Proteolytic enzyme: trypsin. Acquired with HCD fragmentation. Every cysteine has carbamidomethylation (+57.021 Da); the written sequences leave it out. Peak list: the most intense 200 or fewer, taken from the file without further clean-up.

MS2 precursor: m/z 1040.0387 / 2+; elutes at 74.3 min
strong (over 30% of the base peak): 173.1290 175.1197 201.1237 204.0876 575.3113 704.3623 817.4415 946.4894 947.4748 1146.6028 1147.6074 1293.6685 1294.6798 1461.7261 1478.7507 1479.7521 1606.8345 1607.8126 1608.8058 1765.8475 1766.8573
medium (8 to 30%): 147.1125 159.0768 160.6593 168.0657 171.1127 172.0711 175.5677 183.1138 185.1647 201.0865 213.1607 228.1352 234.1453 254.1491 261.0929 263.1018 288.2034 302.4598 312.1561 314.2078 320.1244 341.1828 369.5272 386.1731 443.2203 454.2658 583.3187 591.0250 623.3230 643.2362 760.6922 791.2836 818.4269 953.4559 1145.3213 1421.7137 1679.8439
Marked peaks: 175.1197 -> y1, 288.2034 -> y2, 575.3113 -> y5, 704.3623 -> y6, 817.4415 -> y7, 946.4894 -> y8, 1146.6028 -> y10, 1293.6685 -> y11, 1421.7137 -> y12, 1478.7507 -> y13, 1607.8126 -> y14, 1765.8475 -> y16, 201.1237 -> b2, 314.2078 -> b3, 1461.7261 -> y13-NH3, 183.1138 -> b2-H2O, 454.2658 -> b5-H2O, 173.1290 -> a2, 159.0768 -> int. SA, 185.1647 -> int. VI-CO, 201.0865 -> int. AE, 213.1607 -> int. VI, 1147.6074 -> y10 isotope, 1294.6798 -> y11 isotope, 1479.7521 -> y13 isotope, 1608.8058 -> y14 isotope, 1766.8573 -> y16 isotope
Putative peptide: TVISAEGQFSLELEGTELR - 99%
Molecular formula: C90H147N23O33
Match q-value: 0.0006
Precursor neutral mass: 2078.063 Da
Cleavage: one end was not made by the enzyme
Order taken from the database: T1-V2, S4-A5, S10-L11, G15-E17